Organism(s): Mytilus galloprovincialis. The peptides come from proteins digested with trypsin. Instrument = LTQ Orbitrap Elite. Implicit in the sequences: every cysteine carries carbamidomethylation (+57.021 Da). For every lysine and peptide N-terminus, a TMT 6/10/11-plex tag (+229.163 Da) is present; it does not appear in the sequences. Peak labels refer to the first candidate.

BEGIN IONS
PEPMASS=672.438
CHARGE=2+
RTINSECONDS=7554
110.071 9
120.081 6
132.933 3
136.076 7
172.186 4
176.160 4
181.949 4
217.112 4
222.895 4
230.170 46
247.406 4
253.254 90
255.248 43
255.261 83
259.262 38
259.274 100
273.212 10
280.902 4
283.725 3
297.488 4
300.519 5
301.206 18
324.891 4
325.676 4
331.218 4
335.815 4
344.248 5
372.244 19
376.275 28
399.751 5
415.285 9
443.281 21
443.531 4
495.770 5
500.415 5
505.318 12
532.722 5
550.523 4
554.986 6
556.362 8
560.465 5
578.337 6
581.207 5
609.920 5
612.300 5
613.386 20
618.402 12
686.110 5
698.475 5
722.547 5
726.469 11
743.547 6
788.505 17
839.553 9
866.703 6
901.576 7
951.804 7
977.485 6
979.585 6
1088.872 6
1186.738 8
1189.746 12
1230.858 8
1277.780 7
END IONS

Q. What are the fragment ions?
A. {"376.275": "y1 +K", "505.318": "y2 +E", "618.402": "y3 +L", "788.505": "y5 +GI", "301.206": "b1 +A", "372.244": "b2 +A", "443.281": "b3 +A", "556.362": "b4 +L", "613.386": "b5 +G", "726.469": "b6 +I", "839.553": "b7 +L", "273.212": "a1", "344.248": "a2", "415.285": "a3", "698.475": "a6", "230.170": "intact tag"}

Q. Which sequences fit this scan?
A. AAALGILEK (confidence 0.99)

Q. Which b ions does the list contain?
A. b1, b2, b3, b4, b5, b6 and b7.